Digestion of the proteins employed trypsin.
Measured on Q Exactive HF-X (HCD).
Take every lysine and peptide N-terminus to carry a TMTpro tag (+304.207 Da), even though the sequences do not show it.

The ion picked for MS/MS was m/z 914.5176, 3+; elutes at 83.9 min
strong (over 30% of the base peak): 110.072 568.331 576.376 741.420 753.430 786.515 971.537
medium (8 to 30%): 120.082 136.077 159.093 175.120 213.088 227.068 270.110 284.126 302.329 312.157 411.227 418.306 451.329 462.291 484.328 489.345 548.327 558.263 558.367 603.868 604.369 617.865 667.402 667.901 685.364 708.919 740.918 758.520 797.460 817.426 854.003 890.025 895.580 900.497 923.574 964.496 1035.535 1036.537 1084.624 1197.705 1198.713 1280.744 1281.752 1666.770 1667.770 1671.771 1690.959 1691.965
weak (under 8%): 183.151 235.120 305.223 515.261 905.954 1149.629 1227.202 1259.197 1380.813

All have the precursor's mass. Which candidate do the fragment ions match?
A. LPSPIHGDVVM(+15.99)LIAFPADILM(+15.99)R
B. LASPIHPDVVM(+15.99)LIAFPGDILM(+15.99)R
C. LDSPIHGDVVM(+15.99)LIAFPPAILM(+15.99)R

Choose B, LASPIHPDVVM(+15.99)LIAFPGDILM(+15.99)R.

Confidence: 0.99
Peak labels: imm H at 110.07, imm F at 120.08, y1 at 175.12, int PD at 213.09, int HP at 235.12, int PGD at 270.11, int PDV at 312.16, int PDVV at 411.23, b1 at 418.31, b6²⁺ at 462.29, y4-CH4SO at 484.33, b2 at 489.35, y4 at 548.33, int PDVVM(+15.99) at 558.26, b3-H2O at 558.37, b8²⁺ at 568.33, b3 at 576.38, b9²⁺ at 617.87, b10²⁺ at 667.40, b10²⁺ 13C at 667.90, b11²⁺ at 740.92, b11²⁺ 13C at 741.42, y7-CH4SO at 753.43, a5 at 758.52, b5 at 786.52, b12²⁺ at 797.46, y7 at 817.43, b13²⁺ at 854.00, a6 at 895.58, y8-CH4SO at 900.50, b6 at 923.57, y8 at 964.50, y9-CH4SO at 971.54, y9 at 1035.54, y9 13C at 1036.54, y10-CH4SO at 1084.62, y11-CH4SO at 1197.71, y11-CH4SO 13C at 1198.71